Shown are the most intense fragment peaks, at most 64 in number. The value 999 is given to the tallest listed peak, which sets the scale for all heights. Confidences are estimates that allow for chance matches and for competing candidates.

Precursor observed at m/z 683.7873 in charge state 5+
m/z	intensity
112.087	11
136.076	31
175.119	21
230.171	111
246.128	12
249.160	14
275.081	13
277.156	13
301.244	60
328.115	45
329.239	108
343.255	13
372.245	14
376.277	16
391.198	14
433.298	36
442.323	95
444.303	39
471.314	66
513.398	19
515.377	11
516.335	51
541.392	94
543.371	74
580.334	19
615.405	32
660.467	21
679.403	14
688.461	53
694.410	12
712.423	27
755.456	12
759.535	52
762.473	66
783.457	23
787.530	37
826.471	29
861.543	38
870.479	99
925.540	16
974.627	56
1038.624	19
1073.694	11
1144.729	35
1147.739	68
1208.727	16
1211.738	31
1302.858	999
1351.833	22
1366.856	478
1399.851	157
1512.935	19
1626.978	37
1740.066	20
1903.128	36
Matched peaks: 175.119 is y1 +R | 1399.851 is y10 | 1512.935 is y11 +I | 1626.978 is y12 +N | 1740.066 is y13 +L | 1903.128 is y14 +Y | 343.255 is b1 +(+229.16)-L | 444.303 is b2 +T | 543.371 is b3 +V | 755.456 is b5 +PD | 870.479 is b6 +D | 515.377 is a3 | 112.087 is R-NH3 immonium | 136.076 is Y immonium | 230.171 is tag ion
Leading candidate: (+229.16)-LTVPDDIAANC(+57.02)IYLNIPNK(+229.16)GHVLLHR
Probability: 90%
Could also be: none
Chemical formula: C148[13C]8H254N40[15N]2O41S; Precursor error: -0.3 ppm; Explained intensity: 20%; Cleavages seen: 11 of 25; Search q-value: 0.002; Protein's organism: Homo sapiens

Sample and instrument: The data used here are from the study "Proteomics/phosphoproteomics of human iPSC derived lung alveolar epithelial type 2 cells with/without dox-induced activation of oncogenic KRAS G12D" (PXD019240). Sample source (organism): Homo sapiens. Experimental condition: strain: iPSC line with NKX2-1 GFP and SFTPC tdTomato reporters; material: iPSC-derived alveolar epithelial type 2 cells; genotype: doxycycline-inducible KRAS G12D in AAVS1; extract: whole proteome; tmt mix: doxycycline vs vehicle. Protease for the digest: trypsin. Mass spectrometer: Q Exactive HF-X. The software merged each recognised isotope cluster into one peak at charge 1.